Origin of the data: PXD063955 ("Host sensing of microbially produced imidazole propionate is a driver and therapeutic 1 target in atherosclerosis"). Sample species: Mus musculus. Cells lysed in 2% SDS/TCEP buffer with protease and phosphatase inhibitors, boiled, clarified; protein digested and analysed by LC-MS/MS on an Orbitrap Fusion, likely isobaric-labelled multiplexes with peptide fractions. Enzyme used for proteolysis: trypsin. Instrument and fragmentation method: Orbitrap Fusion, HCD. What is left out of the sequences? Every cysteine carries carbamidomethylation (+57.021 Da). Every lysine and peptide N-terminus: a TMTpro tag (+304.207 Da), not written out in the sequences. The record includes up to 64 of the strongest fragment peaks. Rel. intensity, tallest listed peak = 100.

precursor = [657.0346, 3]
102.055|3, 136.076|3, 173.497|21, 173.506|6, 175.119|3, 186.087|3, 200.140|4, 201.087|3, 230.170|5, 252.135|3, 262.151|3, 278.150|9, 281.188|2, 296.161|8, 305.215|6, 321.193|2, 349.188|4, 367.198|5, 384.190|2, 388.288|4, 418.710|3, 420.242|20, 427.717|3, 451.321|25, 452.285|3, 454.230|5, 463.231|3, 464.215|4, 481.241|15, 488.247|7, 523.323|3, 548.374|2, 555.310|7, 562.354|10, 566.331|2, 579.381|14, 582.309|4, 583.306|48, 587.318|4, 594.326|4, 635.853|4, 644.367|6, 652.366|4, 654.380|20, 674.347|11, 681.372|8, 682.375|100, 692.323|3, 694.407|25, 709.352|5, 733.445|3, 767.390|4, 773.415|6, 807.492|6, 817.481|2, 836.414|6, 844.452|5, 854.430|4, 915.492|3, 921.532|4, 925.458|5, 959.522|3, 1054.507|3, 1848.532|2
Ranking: {"DYVPPTANLDQK": "99%"}
Elemental formula: C76[13C]14H143N17[15N]4O27
Bonds covered: 8 of 11
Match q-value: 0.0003
Labelled peaks: 682.375 b3 | 583.306 b2 | 451.321 y1 | 694.407 y3 | 420.242 b1 | 654.380 a3 | 481.241 internal PPTAN | 579.381 y2 | 562.354 y2-NH3 | 278.150 internal PPT-H2O | 296.161 internal PPT | 555.310 a2 | 807.492 y4 | 305.215 tag ion | 644.367 y9(2+) | 367.198 internal PPTA | 921.532 y5 | 635.853 y9-NH3(2+) | 594.326 internal PPTANL | 186.087 internal AN | 959.522 b6-H2O | 136.076 immonium Y | 384.190 internal PTAN
Likely interfering peptide: FAEDSAEAAVSVPESR, 3+, precursor 657.00. Ions: 175.119 y1 | 262.151 y2 | 488.247 y4 | 523.323 b2 | 587.318 y5 | 652.366 b3 | 674.347 y6 | 767.390 b4 | 773.415 y7 | 844.452 y8 | 915.492 y9 | 925.458 b6 | 1054.507 b7